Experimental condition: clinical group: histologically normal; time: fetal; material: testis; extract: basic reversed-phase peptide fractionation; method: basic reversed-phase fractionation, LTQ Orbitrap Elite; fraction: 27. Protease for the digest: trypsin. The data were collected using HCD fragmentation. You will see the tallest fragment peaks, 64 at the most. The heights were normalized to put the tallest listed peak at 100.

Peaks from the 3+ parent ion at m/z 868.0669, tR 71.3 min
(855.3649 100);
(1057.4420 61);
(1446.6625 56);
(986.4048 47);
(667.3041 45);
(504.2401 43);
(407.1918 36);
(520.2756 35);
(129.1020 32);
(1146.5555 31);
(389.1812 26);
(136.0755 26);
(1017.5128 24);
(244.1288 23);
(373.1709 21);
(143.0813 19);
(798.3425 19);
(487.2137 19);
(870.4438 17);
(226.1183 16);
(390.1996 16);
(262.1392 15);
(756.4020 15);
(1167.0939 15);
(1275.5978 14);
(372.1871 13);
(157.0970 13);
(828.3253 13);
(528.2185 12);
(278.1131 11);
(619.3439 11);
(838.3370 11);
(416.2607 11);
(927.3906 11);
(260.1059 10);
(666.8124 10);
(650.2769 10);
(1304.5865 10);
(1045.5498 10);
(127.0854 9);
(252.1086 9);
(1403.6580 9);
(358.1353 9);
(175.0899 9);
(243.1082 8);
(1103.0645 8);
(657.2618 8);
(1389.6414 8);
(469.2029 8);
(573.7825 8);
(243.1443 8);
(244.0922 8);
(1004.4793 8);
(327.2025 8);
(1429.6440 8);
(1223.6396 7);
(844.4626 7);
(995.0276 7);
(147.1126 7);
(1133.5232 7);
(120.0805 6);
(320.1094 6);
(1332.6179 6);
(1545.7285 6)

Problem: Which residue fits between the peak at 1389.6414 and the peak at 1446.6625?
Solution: The spacing of 57.0211 matches glycine (G), whose residue mass is 57.0215.

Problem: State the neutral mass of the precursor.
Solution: 2601.179 Da, where the mass equals 3 times (m/z − 1.00728).

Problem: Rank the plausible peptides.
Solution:
1) [Carbamyl]-VTYLVHNFEEGGGVAMGMYNQDK (prob. 99%)

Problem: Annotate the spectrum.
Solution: 147.11 -> y1; 262.14 -> y2; 390.20 -> y3; 504.24 -> y4; 667.30 -> y5; 798.34 -> y6; 855.36 -> y7; 986.40 -> y8; 1057.44 -> y9; 143.08 -> b1; 244.13 -> b2; 407.19 -> b3; 520.28 -> b4; 619.34 -> b5; 756.40 -> b6; 870.44 -> b7; 1017.51 -> b8; 1146.56 -> b9; 573.78 -> b9^2; 1275.60 -> b10; 1332.62 -> b11; 666.81 -> b11^2; 1389.64 -> b12; 1446.66 -> b13; 1545.73 -> b14; 129.10 -> y1-H2O; 372.19 -> y3-H2O; 373.17 -> y3-NH3; 487.21 -> y4-NH3; 650.28 -> y5-NH3; 838.34 -> y7-NH3; 226.12 -> b2-H2O; 389.18 -> b3-H2O; 1429.64 -> b13-NH3; 157.10 -> internal-GV; 243.11 -> internal-NQ; 244.09 -> internal-QD; 252.11 -> internal-HN; 260.11 -> internal-AMG; 278.11 -> internal-YN; 320.11 -> internal-MGM; 358.14 -> internal-NQD; 528.22 -> internal-HNFE; 120.08 -> imm. F; 136.08 -> imm. Y

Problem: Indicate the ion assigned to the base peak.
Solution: Peak m/z 855.3649 -> y7: the last 7 residues (GMYNQDK), charge 1+.